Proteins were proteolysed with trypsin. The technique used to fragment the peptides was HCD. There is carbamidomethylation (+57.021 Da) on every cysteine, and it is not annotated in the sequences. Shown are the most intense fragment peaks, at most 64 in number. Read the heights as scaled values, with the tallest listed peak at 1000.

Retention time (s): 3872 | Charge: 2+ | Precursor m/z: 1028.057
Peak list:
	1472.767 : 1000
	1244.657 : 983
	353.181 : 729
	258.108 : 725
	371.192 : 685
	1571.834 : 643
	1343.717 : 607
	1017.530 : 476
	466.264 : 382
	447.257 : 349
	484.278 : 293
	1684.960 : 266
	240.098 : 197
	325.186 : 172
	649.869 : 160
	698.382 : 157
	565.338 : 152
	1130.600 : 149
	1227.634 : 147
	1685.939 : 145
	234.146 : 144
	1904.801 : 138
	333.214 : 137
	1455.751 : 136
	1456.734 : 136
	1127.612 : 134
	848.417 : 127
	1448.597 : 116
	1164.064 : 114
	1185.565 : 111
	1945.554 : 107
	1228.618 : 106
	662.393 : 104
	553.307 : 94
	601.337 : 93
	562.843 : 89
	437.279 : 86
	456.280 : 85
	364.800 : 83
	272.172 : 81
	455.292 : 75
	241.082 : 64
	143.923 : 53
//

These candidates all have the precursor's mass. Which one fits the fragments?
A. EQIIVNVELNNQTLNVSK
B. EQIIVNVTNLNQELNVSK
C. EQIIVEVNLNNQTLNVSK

Option: C; peptide: EQIIVEVNLNNQTLNVSK. Matched ions (b and y): 10 for A, 8 for B and 12 for C.

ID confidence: confident, 99%
Peak labels:
y2+	234.146
b2-H2O+	240.098
b2-NH3+	241.082
b2+	258.108
y3+	333.214
b3-H2O+	353.181
b3+	371.192
y4+	447.257
a4+	456.280
b4-H2O+	466.264
b4+	484.278
b5-H2O+	565.338
y9+	1017.530
y10+	1130.600
y11-NH3+	1227.634
y11+	1244.657
y12+	1343.717
y13-NH3+	1455.751
y13+	1472.767
y14+	1571.834